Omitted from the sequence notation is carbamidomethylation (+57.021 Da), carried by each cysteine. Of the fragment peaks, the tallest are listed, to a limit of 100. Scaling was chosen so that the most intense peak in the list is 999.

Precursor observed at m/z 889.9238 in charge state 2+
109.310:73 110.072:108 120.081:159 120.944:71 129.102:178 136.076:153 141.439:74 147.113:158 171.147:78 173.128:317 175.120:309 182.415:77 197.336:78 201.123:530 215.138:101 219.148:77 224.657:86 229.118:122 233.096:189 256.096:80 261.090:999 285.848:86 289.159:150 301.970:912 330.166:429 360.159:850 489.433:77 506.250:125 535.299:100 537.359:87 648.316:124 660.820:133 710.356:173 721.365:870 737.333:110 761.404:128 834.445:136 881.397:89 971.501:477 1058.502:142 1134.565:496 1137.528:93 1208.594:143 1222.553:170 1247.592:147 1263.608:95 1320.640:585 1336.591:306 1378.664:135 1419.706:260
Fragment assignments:
175.120	y1
289.159	y2
535.299	y4
721.365	y6
834.445	y7
971.501	y8
1134.565	y9
1263.608	y10
1320.640	y11
660.820	y11++
1419.706	y12
710.356	y12++
261.090	b2
360.159	b3
1058.502	b9
233.096	a2
201.123	int EV-CO
229.118	int EV
110.072	imm H
120.081	imm F
136.076	imm Y
Sequence: MEVVGEYHIGEFVNR (90%)
Modified residues: none
Theoretical neutral mass: 1777.8458 Da
Intensity explained: 60%
Bond coverage: 11 of 14
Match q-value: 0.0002
Order not fixed by the main ion series: M1-E2, G10-E11, F12-V13

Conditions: Sample species: Arabidopsis thaliana. The sample: strain: Columbia-0; genotype: wild type. The peptides come from proteins digested with trypsin. Instrument used: Q Exactive HF. Fragmentation used: HCD.